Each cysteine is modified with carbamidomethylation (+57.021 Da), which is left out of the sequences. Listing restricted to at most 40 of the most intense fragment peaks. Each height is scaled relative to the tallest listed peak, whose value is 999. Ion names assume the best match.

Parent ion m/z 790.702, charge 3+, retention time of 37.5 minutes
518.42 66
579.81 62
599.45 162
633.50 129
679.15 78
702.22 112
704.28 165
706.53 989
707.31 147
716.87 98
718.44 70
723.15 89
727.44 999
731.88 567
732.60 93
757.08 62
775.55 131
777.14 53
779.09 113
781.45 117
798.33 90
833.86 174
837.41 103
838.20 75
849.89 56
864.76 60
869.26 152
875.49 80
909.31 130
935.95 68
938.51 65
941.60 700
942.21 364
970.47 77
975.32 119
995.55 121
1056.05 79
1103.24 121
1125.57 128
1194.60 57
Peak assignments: 518.42 -> y(5); 633.50 -> y(6) +D; 704.28 -> y(7) +A; 775.55 -> y(8) +A; 938.51 -> y(9) +Y; 995.55 -> y(10) +G; 579.81 -> y(11)++ +Y; 849.89 -> y(16)++; 1125.57 -> b(10); 716.87 -> b(13)++ +SYG; 798.33 -> b(14)++ +Y; 833.86 -> b(15)++ +A; 1056.05 -> b(20)++; 777.14 -> y(15)-H2O++; 1194.60 -> b(11)-H2O
Peptide call: (pyro)-QTLDACKPEVSYGYAADGNSIK
Confidence in the match: 90%
Mods: cyclisation to pyroglutamate on the N-terminus
Cleavages seen: 10 of 21
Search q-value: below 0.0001
Stretches of unproven order: Q1-C6, K7-V10, G18-S20, I21-K22

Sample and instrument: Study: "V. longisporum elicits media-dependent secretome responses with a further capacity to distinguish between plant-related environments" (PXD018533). Taxon: Verticillium longisporum. The sample: strain: Vl43; material: culture supernatant (exoproteome); medium: simulated xylem medium; time: 4 days in test medium after 4 days pre-culture. Protein digestion was performed with trypsin. Instrument used: LTQ Orbitrap Velos. Fragmentation used: CID. Low-resolution MS/MS; allow 0.5 m/z on fragment masses.